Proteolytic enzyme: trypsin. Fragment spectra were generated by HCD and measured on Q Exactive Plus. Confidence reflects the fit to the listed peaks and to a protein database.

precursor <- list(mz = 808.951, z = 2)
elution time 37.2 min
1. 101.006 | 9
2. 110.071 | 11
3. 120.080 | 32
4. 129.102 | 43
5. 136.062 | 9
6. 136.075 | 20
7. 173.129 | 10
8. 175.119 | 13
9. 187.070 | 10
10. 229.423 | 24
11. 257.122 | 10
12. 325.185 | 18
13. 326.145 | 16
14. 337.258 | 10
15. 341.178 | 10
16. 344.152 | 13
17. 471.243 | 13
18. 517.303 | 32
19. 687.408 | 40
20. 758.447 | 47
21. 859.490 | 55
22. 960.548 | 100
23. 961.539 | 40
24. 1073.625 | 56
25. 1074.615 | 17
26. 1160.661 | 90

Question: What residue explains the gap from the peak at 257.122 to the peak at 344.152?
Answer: gap=87.030; residue=serine (S); residue mass=87.032

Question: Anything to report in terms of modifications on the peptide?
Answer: No reportable modification.

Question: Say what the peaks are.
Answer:
- 175.119: y1
- 517.303: y5
- 687.408: y7
- 758.447: y8
- 859.490: y9
- 960.548: y10
- 1073.625: y11
- 1160.661: y12
- 257.122: b3
- 344.152: b4
- 326.145: b4-H2O

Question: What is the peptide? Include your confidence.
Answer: AANSLSLTTAAVSAAIR
Conf.: 99%

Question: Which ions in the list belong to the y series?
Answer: y1, y5, y7, y8, y9, y10, y11 and y12.

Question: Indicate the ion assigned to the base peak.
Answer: The ion observed at m/z 960.548 is y10. It represents the last 10 residues (TTAAVSAAIR), charge 1+.

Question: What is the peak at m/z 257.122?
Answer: The peak at m/z 257.122 comes from b3, that is, the first 3 residues (AAN), charge 1+.